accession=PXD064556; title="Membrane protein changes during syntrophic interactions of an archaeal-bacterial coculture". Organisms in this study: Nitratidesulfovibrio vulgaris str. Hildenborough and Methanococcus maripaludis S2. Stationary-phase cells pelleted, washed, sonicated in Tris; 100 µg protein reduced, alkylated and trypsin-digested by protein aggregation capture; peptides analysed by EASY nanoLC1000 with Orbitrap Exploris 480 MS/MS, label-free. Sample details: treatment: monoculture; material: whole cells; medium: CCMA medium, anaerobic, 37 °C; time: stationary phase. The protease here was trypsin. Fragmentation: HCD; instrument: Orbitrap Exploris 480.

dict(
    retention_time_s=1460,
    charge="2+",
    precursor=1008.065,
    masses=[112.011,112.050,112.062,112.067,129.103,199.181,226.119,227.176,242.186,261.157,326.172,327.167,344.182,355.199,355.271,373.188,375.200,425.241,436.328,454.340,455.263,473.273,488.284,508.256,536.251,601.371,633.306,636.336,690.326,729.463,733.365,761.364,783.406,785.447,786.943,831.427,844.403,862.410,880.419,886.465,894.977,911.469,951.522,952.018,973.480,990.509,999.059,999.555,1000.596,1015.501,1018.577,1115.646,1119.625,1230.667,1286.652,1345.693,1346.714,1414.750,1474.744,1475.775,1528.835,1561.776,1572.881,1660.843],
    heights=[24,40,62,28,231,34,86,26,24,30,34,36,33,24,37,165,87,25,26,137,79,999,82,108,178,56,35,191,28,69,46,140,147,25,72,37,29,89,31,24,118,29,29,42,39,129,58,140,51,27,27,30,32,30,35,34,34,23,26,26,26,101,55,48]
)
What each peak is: y3 +GGK at 261.16, y4 +N at 375.20, y5 +I at 488.28, y6 +I at 601.37, y7 +K at 729.46, y11 at 1115.65, y12 +D at 1230.67, y13 +D at 1345.69, y14 +E at 1474.74, y15 +S at 1561.78, y16 +V at 1660.84, y17^2+ +K at 894.98, y18^2+ +L at 951.52, b2 +IL at 227.18, b3 +K at 355.27, b4 +V at 454.34, b7 +SED at 785.45, b9 +DD at 1015.50, b9^2+ at 508.26, b12 +TAV at 1286.65, b13 +K at 1414.75, y1-H2O at 129.10, y17-NH3^2+ at 886.47, b4-H2O at 436.33, a2 at 199.18, prec-H2O^2+ at 999.06, prec-NH3^2+ at 999.56, y18^2+ iso1 at 952.02
ID: ILKVSEDDDTAVKIINGGK
Conf.: 0.50
Competing matches: ILKVSEDDDTAVKLINGGK (prob. 0.50)
Mass alone cannot separate the I and L versions.